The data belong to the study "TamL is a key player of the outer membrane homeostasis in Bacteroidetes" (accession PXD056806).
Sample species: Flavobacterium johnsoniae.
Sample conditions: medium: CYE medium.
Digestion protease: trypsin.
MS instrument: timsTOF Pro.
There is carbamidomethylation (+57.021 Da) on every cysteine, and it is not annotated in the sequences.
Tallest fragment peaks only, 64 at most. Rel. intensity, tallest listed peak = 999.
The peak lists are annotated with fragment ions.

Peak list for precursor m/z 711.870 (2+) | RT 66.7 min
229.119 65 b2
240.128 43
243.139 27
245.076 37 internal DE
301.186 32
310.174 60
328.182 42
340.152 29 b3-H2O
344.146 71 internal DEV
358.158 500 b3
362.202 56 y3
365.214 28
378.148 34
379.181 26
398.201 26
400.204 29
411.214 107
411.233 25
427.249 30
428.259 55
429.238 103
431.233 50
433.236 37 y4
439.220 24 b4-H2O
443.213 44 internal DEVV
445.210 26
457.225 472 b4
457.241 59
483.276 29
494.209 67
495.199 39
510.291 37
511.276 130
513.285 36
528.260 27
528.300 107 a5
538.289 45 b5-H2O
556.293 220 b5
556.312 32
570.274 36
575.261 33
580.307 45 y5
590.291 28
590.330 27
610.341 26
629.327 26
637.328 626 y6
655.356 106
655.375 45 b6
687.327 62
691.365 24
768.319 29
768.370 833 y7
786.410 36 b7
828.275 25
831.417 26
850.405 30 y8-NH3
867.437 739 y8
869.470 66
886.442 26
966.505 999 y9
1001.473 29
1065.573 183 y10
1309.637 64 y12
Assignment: LDEVVVMGFASQK
Estimated probability: 99%
Formula: C63H103N15O20S | Matched intensity: 75% | Bonds covered: 10 of 12 | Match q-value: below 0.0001 | Neutral mass: 1421.725 Da